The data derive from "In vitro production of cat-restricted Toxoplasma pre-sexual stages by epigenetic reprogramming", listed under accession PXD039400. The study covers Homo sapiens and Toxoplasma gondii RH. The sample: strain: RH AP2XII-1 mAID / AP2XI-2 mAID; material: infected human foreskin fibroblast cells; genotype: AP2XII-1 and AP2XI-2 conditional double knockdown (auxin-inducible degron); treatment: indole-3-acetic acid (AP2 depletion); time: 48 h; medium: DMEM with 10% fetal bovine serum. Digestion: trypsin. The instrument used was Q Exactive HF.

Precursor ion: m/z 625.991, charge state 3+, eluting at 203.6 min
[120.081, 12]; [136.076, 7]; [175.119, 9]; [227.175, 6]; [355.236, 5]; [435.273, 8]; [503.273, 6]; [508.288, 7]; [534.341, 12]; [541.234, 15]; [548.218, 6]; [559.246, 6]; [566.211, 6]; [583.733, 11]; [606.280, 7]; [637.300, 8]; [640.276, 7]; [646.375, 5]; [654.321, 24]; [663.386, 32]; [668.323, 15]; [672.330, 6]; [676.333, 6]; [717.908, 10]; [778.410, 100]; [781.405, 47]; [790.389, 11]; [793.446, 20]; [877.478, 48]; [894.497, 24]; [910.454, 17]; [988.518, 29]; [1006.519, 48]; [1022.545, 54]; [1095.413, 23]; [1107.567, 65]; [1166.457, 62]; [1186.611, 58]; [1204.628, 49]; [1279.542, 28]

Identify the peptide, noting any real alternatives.
QSTAGNLPTEVDEVFLR, probability 0.99

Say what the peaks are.
ion	m/z
y6	778.410
y9	1107.567
y10-18	1186.611
y10	1204.628
y8	1006.519
y7	877.478
y5	663.386
y8-18	988.518
b7-18	654.321
b6-18	541.234
y4	534.341
immonium F	120.081
y1	175.119
y3	435.273
b6	559.246
b7	672.330
Probable second peptide in the scan: LLQILC(cam)AVYR, 2+, precursor 624.86. Ions: b2 227.175, b3 355.236, y4 508.288, y5 668.323, y6 781.405, y8 1022.545